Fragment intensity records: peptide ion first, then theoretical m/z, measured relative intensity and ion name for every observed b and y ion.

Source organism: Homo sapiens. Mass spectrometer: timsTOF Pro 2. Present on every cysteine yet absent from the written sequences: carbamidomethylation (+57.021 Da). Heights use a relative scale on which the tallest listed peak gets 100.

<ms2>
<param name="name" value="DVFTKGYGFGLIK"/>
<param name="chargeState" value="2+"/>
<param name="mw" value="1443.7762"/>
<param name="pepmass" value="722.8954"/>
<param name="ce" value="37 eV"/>
<peak_list>
<pt mz="260.197" relInt="93" label="y2"/>
<pt mz="362.171" relInt="89" label="b3"/>
<pt mz="430.302" relInt="18" label="y4"/>
<pt mz="463.219" relInt="98" label="b4"/>
<pt mz="648.335" relInt="68" label="b6"/>
<pt mz="797.456" relInt="100" label="y7"/>
<pt mz="811.398" relInt="46" label="b7"/>
<pt mz="854.477" relInt="60" label="y8"/>
<pt mz="982.572" relInt="63" label="y9"/>
<pt mz="1083.620" relInt="60" label="y10"/>
<pt mz="1185.594" relInt="19" label="b11"/>
<pt mz="1230.688" relInt="56" label="y11"/>
</peak_list>
</ms2>

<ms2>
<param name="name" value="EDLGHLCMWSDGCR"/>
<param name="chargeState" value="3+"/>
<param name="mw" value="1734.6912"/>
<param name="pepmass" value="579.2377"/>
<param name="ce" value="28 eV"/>
<peak_list>
<pt mz="392.171" relInt="30" label="y3"/>
<pt mz="415.182" relInt="9" label="b4"/>
<pt mz="507.198" relInt="40" label="y4"/>
<pt mz="552.241" relInt="16" label="b5"/>
<pt mz="594.230" relInt="100" label="y5"/>
<pt mz="661.265" relInt="24" label="y10++"/>
<pt mz="665.325" relInt="19" label="b6"/>
<pt mz="689.776" relInt="45" label="y11++"/>
<pt mz="780.309" relInt="18" label="y6"/>
<pt mz="781.297" relInt="16" label="b13++"/>
<pt mz="825.356" relInt="19" label="b7"/>
<pt mz="911.350" relInt="17" label="y7"/>
<pt mz="956.396" relInt="16" label="b8"/>
<pt mz="1071.380" relInt="22" label="y8"/>
</peak_list>
</ms2>

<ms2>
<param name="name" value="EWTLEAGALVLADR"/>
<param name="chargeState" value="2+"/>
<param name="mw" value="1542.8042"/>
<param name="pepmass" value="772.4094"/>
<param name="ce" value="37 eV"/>
<peak_list>
<pt mz="316.129" relInt="100" label="b2"/>
<pt mz="361.183" relInt="26" label="y3"/>
<pt mz="474.267" relInt="56" label="y4"/>
<pt mz="573.336" relInt="59" label="y5"/>
<pt mz="659.304" relInt="46" label="b5"/>
<pt mz="686.420" relInt="13" label="y6"/>
<pt mz="814.478" relInt="72" label="y8"/>
<pt mz="885.515" relInt="29" label="y9"/>
<pt mz="1014.558" relInt="53" label="y10"/>
<pt mz="1127.642" relInt="32" label="y11"/>
<pt mz="1228.690" relInt="25" label="y12"/>
</peak_list>
</ms2>

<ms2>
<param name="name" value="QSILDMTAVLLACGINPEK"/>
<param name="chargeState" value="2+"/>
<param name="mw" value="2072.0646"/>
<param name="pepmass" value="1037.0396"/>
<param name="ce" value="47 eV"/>
<peak_list>
<pt mz="276.155" relInt="45" label="y2"/>
<pt mz="329.182" relInt="63" label="b3"/>
<pt mz="487.251" relInt="73" label="y4"/>
<pt mz="600.335" relInt="35" label="y5"/>
<pt mz="888.424" relInt="97" label="y8"/>
<pt mz="959.487" relInt="19" label="b9"/>
<pt mz="1001.508" relInt="42" label="y9"/>
<pt mz="1114.593" relInt="100" label="y10"/>
<pt mz="1256.692" relInt="56" label="b12"/>
<pt mz="1284.698" relInt="39" label="y12"/>
</peak_list>
</ms2>

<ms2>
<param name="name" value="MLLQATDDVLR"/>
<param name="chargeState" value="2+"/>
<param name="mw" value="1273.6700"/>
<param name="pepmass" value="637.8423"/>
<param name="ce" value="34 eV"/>
<peak_list>
<pt mz="245.132" relInt="99" label="b2"/>
<pt mz="288.203" relInt="34" label="y2"/>
<pt mz="358.216" relInt="80" label="b3"/>
<pt mz="387.271" relInt="58" label="y3"/>
<pt mz="502.298" relInt="89" label="y4"/>
<pt mz="557.312" relInt="54" label="b5"/>
<pt mz="617.325" relInt="38" label="y5"/>
<pt mz="718.373" relInt="71" label="y6"/>
<pt mz="789.410" relInt="100" label="y7"/>
<pt mz="917.469" relInt="32" label="y8"/>
<pt mz="1030.553" relInt="83" label="y9"/>
<pt mz="1143.637" relInt="14" label="y10"/>
</peak_list>
</ms2>

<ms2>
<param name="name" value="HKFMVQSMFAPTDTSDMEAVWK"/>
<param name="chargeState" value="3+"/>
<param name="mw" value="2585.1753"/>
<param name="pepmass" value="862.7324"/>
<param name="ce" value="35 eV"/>
<peak_list>
<pt mz="333.192" relInt="11" label="y2"/>
<pt mz="429.718" relInt="21" label="b7++"/>
<pt mz="432.261" relInt="33" label="y3"/>
<pt mz="495.238" relInt="29" label="b8++"/>
<pt mz="544.270" relInt="30" label="b4"/>
<pt mz="568.773" relInt="59" label="b9++"/>
<pt mz="604.291" relInt="74" label="b10++"/>
<pt mz="632.340" relInt="25" label="y5"/>
<pt mz="643.338" relInt="20" label="b5"/>
<pt mz="690.311" relInt="100" label="y12++"/>
<pt mz="725.830" relInt="97" label="y13++"/>
<pt mz="763.381" relInt="32" label="y6"/>
<pt mz="811.379" relInt="22" label="b14++"/>
<pt mz="858.429" relInt="10" label="b7"/>
<pt mz="878.408" relInt="38" label="y7"/>
<pt mz="965.440" relInt="12" label="y8"/>
<pt mz="989.470" relInt="52" label="b8"/>
<pt mz="1042.450" relInt="24" label="b18++"/>
<pt mz="1066.487" relInt="30" label="y9"/>
<pt mz="1077.968" relInt="12" label="b19++"/>
<pt mz="1127.502" relInt="84" label="b20++"/>
<pt mz="1136.538" relInt="48" label="b9"/>
<pt mz="1181.514" relInt="24" label="y10"/>
<pt mz="1207.575" relInt="24" label="b10"/>
<pt mz="1379.615" relInt="78" label="y12"/>
<pt mz="1450.652" relInt="28" label="y13"/>
</peak_list>
</ms2>

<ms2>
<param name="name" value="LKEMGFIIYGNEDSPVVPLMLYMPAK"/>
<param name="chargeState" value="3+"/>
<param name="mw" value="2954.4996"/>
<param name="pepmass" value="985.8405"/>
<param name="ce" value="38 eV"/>
<peak_list>
<pt mz="315.203" relInt="27" label="y3"/>
<pt mz="371.229" relInt="48" label="b3"/>
<pt mz="446.243" relInt="18" label="y4"/>
<pt mz="532.288" relInt="74" label="y9++"/>
<pt mz="559.291" relInt="28" label="b5"/>
<pt mz="581.822" relInt="90" label="y10++"/>
<pt mz="609.307" relInt="28" label="y5"/>
<pt mz="633.831" relInt="12" label="b11++"/>
<pt mz="679.882" relInt="42" label="y12++"/>
<pt mz="698.352" relInt="11" label="b12++"/>
<pt mz="722.391" relInt="26" label="y6"/>
<pt mz="755.866" relInt="54" label="b13++"/>
<pt mz="819.443" relInt="54" label="b7"/>
<pt mz="853.431" relInt="30" label="y7"/>
<pt mz="897.443" relInt="12" label="b16++"/>
<pt mz="946.977" relInt="13" label="b17++"/>
<pt mz="1012.497" relInt="100" label="y18++"/>
<pt mz="1063.568" relInt="12" label="y9"/>
<pt mz="1095.591" relInt="11" label="b9"/>
<pt mz="1162.636" relInt="25" label="y10"/>
<pt mz="1358.757" relInt="56" label="y12"/>
</peak_list>
</ms2>

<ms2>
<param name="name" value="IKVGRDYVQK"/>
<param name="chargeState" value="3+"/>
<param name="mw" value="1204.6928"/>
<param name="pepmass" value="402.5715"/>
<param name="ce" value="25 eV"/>
<peak_list>
<pt mz="275.171" relInt="100" label="y2"/>
<pt mz="341.255" relInt="39" label="b3"/>
<pt mz="374.240" relInt="17" label="y3"/>
<pt mz="482.764" relInt="85" label="y8++"/>
<pt mz="537.303" relInt="45" label="y4"/>
<pt mz="546.812" relInt="58" label="y9++"/>
<pt mz="669.404" relInt="14" label="b6"/>
<pt mz="832.468" relInt="16" label="b7"/>
<pt mz="865.453" relInt="38" label="y7"/>
<pt mz="964.521" relInt="38" label="y8"/>
</peak_list>
</ms2>

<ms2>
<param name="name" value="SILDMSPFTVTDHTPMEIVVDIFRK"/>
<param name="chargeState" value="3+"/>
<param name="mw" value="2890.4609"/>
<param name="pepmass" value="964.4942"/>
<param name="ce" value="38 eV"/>
<peak_list>
<pt mz="201.123" relInt="63" label="b2"/>
<pt mz="314.207" relInt="14" label="b3"/>
<pt mz="429.234" relInt="100" label="b4"/>
<pt mz="563.366" relInt="54" label="y4"/>
<pt mz="647.307" relInt="27" label="b6"/>
<pt mz="678.393" relInt="11" label="y5"/>
<pt mz="850.445" relInt="23" label="y14++"/>
<pt mz="876.530" relInt="19" label="y7"/>
<pt mz="900.969" relInt="11" label="y15++"/>
<pt mz="951.934" relInt="26" label="b17++"/>
<pt mz="989.614" relInt="10" label="y8"/>
<pt mz="1001.027" relInt="37" label="y17++"/>
<pt mz="1008.476" relInt="26" label="b18++"/>
<pt mz="1058.010" relInt="66" label="b19++"/>
<pt mz="1074.562" relInt="42" label="y18++"/>
<pt mz="1107.545" relInt="20" label="b20++"/>
<pt mz="1123.088" relInt="42" label="y19++"/>
<pt mz="1165.058" relInt="20" label="b21++"/>
<pt mz="1166.604" relInt="46" label="y20++"/>
<pt mz="1232.124" relInt="13" label="y21++"/>
<pt mz="1289.638" relInt="57" label="y22++"/>
<pt mz="1307.619" relInt="14" label="b12"/>
<pt mz="1346.180" relInt="22" label="y23++"/>
</peak_list>
</ms2>

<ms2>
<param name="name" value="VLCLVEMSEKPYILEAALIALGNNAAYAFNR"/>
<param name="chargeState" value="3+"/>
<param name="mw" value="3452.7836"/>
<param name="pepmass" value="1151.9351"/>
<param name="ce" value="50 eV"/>
<peak_list>
<pt mz="289.162" relInt="34" label="y2"/>
<pt mz="436.230" relInt="32" label="y3"/>
<pt mz="486.274" relInt="60" label="b4"/>
<pt mz="507.267" relInt="27" label="y4"/>
<pt mz="585.343" relInt="45" label="b5"/>
<pt mz="670.331" relInt="32" label="y5"/>
<pt mz="741.368" relInt="91" label="y6"/>
<pt mz="754.404" relInt="18" label="y14++"/>
<pt mz="781.901" relInt="16" label="b13++"/>
<pt mz="812.405" relInt="52" label="y7"/>
<pt mz="838.444" relInt="100" label="b14++"/>
<pt mz="902.965" relInt="20" label="b15++"/>
<pt mz="932.458" relInt="43" label="b8"/>
<pt mz="938.483" relInt="48" label="b16++"/>
<pt mz="974.002" relInt="27" label="b17++"/>
<pt mz="1040.491" relInt="62" label="y9"/>
<pt mz="1061.501" relInt="13" label="b9"/>
<pt mz="1087.086" relInt="28" label="b19++"/>
<pt mz="1097.512" relInt="50" label="y10"/>
<pt mz="1122.604" relInt="40" label="b20++"/>
<pt mz="1210.596" relInt="34" label="y11"/>
<pt mz="1281.633" relInt="48" label="y12"/>
<pt mz="1394.718" relInt="12" label="y13"/>
<pt mz="1562.796" relInt="13" label="b13"/>
</peak_list>
</ms2>